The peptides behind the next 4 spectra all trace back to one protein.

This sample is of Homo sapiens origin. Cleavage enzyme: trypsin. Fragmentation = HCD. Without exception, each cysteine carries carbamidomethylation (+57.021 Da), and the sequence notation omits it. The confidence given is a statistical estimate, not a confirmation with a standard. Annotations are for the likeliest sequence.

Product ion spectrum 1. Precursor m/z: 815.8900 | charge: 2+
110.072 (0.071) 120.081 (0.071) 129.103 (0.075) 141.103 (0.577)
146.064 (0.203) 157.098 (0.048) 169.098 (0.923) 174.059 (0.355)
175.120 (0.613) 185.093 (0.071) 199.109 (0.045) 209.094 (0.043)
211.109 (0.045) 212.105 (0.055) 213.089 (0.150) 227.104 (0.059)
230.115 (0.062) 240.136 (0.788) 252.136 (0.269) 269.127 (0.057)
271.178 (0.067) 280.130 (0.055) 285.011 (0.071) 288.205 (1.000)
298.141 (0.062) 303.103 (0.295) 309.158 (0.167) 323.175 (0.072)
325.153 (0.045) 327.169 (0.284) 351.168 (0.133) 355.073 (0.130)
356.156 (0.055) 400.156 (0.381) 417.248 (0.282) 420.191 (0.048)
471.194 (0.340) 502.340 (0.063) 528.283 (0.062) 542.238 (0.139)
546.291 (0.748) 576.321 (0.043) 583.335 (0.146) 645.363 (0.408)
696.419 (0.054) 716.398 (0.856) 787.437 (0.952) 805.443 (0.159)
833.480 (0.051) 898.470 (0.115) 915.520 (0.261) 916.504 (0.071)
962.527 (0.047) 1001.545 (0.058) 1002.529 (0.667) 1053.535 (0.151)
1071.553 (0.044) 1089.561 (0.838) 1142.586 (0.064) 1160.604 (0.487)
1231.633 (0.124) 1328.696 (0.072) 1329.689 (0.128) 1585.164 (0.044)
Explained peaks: y1 (175.120), y2 (288.205), y3 (417.248), y4 (546.291), y5 (645.363), y6 (716.398), y7 (787.437), y9 (1002.529), y10 (1089.561), y11 (1160.604), y12 (1231.633), y13 (1328.696), b1 (174.059), b2 (303.103), b3 (400.156), b4 (471.194), y2-NH3 (271.178), y4-H2O (528.283), y8-NH3 (898.470), y10-H2O (1071.553), y11-H2O (1142.586), a1 (146.064), internal PA-CO (141.103), internal PA (169.098), internal EP-CO (199.109), internal EP-H2O (209.094), internal AAS-H2O (212.105), internal EP (227.104), internal AAS (230.115), internal PAA (240.136), internal EPA-H2O (280.130), internal EPA (298.141), internal PAAS (327.169)
Leading candidate: (ac)-MEPAASSQAAVEELR (prob. 0.90)

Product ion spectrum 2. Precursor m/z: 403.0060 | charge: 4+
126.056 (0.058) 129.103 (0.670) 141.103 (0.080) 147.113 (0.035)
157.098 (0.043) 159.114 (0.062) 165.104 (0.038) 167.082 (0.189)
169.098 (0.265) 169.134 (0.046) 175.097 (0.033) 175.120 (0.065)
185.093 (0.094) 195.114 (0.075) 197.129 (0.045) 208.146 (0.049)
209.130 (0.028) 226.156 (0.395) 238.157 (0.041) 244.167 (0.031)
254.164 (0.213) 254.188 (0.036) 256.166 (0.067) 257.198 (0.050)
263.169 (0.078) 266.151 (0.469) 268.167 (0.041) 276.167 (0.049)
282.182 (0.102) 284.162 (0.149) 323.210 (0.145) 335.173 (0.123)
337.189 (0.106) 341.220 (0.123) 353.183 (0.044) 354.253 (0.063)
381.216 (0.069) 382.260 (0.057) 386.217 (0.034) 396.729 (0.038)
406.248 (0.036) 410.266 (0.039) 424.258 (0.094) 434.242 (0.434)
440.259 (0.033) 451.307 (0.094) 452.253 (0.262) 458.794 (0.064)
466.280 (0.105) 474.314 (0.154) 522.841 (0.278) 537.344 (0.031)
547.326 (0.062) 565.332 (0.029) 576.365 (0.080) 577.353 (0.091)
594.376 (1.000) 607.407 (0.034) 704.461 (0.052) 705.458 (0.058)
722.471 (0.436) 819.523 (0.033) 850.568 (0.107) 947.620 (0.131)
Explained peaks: y1 (147.113), y2 (244.167), y3 (341.220), y5 (594.376), y6 (722.471), y7 (850.568), y8 (947.620), y8++ (474.314), y9++ (522.841), y11+++ (410.266), b2 (185.093), b3 (284.162), b4 (381.216), b5 (452.253), y1-H2O (129.103), y2-H2O (226.156), y3-H2O (323.210), y5-NH3 (577.353), b2-H2O (167.082), b3-H2O (266.151), b5-H2O (434.242), b6-H2O (547.326), a2 (157.098), a3 (256.166), a5 (424.258), internal PA-CO (141.103), internal PA (169.098), internal VP-CO (169.134), internal PP (195.114), internal VP (197.129), internal PR (254.164), internal KK (257.198), internal VPA (268.167), internal PAI (282.182), internal PKK (354.253), internal KPR (382.260), internal PPKK (451.307), internal PKKPR (607.407), internal PPKKPR (704.461)
Leading candidate: PSVPAIPPKKPRPPK (prob. 0.99)

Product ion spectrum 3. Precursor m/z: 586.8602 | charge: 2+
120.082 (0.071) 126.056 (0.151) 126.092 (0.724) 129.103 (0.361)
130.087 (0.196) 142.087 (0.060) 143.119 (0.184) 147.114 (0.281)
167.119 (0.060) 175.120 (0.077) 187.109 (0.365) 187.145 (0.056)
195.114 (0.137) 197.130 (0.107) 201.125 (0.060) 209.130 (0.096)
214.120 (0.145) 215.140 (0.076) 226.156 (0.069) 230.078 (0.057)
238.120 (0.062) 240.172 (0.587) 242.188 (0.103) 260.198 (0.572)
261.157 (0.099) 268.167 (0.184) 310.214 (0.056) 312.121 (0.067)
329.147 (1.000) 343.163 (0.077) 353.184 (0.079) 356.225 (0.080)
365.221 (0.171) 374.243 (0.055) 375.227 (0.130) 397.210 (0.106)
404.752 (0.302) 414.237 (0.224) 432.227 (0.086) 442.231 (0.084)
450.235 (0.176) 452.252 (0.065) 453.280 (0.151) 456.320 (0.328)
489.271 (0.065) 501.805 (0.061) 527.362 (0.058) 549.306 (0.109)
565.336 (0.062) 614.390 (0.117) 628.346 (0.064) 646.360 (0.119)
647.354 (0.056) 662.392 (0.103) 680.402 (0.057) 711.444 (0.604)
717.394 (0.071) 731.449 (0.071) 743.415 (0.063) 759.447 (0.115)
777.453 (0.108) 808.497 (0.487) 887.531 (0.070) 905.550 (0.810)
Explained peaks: y1 (147.114), y2 (260.198), y4 (456.320), y5 (527.362), y6 (614.390), y7 (711.444), y7++ (356.225), y8 (808.497), y8++ (404.752), y9 (905.550), y9++ (453.280), y10++ (501.805), b2 (268.167), b3 (365.221), b6 (646.360), b7 (717.394), y1-H2O (129.103), y1-NH3 (130.087), y2-H2O (242.188), y9-H2O (887.531), b6-H2O (628.346), a1 (143.119), a2 (240.172), internal PP-CO (167.119), internal PP (195.114), internal PV (197.130), internal PVI (310.214), internal PPSA (353.184), internal PPPSA (450.235), internal PSAPV (452.252), internal PPSAPV (549.306), internal PSAPVI (565.336)
Leading candidate: (ac)-KPPPPSAPVIK (prob. 0.98)

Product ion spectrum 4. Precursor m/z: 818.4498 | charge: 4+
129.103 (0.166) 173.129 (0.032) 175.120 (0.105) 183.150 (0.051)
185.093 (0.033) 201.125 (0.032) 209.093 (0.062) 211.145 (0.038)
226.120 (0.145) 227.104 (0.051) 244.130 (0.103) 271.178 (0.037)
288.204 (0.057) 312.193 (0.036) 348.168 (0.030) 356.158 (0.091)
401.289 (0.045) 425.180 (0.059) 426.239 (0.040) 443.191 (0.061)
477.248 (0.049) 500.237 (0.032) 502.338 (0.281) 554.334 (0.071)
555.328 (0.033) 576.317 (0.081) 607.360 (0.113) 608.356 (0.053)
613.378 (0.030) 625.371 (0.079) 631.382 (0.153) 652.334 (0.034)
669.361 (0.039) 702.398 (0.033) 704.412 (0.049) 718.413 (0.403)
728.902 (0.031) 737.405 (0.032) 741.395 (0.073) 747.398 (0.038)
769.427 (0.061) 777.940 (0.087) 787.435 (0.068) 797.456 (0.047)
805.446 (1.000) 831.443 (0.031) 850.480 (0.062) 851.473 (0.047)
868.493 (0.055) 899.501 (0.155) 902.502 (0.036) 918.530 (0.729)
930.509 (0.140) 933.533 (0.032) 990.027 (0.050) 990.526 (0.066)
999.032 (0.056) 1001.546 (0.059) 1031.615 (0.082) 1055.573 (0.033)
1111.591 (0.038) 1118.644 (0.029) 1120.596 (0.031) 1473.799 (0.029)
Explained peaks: y1 (175.120), y2 (288.204), y3 (401.289), y4 (502.338), y5 (631.382), y6 (718.413), y7 (805.446), y8 (918.530), y9 (1031.615), y10 (1118.644), y14 (1473.799), y14++ (737.405), y21+++ (769.427), b2 (244.130), b6 (669.361), b7 (797.456), b8 (868.493), b16++ (899.501), b21++ (1120.596), b21+++ (747.398), y2-NH3 (271.178), y7-H2O (787.435), b2-H2O (226.120), b2-NH3 (227.104), b6-NH3 (652.334), b8-H2O (850.480), b8-NH3 (851.473), b8-NH3++ (426.239), b21-H2O++ (1111.591), internal SL-CO (173.129), internal PL-CO (183.150), internal PS (185.093), internal SL (201.125), internal PL (211.145), internal PLT (312.193), internal PSGN (356.158), internal PSGNS (443.191), internal PLHE (477.248), internal PLTNK (554.334), internal PLHEV (576.317), internal PLTNKA (625.371), internal PEKPLH (702.398)
Leading candidate: KDPLTNKAPEKPLHEVPSGNSLLSSETILR (prob. 0.99)

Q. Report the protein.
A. SH3 domain-containing kinase-binding protein 1 (SH3KBP1, Q96B97).

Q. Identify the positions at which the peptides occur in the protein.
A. KDPLTNKAPEKPLHEVPSGNSLLSSETILR (62-91), KPPPPSAPVIK (339-349), PSVPAIPPKKPRPPK (393-407), MEPAASSQAAVEELR (599-613).

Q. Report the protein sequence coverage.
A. 11% of the protein: 71 of 665 residues.